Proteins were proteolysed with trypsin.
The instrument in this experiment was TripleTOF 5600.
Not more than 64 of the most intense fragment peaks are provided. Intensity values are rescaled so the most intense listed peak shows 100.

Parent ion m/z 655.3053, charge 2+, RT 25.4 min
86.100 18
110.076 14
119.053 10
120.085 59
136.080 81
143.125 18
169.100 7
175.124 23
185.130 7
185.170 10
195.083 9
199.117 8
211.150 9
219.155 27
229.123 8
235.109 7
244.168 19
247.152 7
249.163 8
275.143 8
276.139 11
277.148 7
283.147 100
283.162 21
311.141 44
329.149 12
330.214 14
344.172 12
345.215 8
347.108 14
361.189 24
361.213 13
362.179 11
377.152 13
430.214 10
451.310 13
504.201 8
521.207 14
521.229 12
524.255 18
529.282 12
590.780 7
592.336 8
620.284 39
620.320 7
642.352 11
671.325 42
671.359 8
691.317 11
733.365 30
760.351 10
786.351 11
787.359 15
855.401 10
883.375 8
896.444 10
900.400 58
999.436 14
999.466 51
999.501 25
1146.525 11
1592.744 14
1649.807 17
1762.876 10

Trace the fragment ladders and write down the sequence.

The 2+ precursor ion, m/z 655.3053, has neutral mass 1308.596 Da.

The y series is read from the C-terminus and starts from water plus a proton (19.018):
y? 671.325: +652.307 = a gap (residues unknown)
y? 900.400: +229.075 = possibly D + N
y? 999.466: +99.066 = V
y? 1146.525: +147.059 = F
Delta (MH+ - last y): 163.08 = Y

b ions: N-terminus first, starting mass one proton (1.007):
b2 311.141: +310.134 = possibly F + Y
b4 524.255: +213.114 = possibly G + R, or N + V
b6 786.351: +262.096 = possibly D + F, or M + M
From the final b ion to the whole peptide (MH+ minus water): 505.24 = a gap (residues unknown)

Joining the ladders at b 524.255 and y 900.400: 114.04 = N
Joining the ladders at b 524.255 and y 671.325: 115.03 = D
Joining the ladders at b 786.351 and y 671.325: 147.07 = F

Combined: YFVNDF(505.24 Da). These steps give only the mass of each gap.

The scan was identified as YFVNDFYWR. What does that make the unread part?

505.24 = YWR (calculated 505.244)
Whole peptide: calculated 1308.593 Da, measured 1308.596.

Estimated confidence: 99%
Fragment assignments: 283.147 [a2], 311.141 [b2], 344.172 [y2-NH3], 361.189 [internal-FVN], 524.255 [b4], 671.325 [y4], 786.351 [b6], 883.375 [y6-NH3], 900.400 [y6], 999.466 [y7], 1146.525 [y8]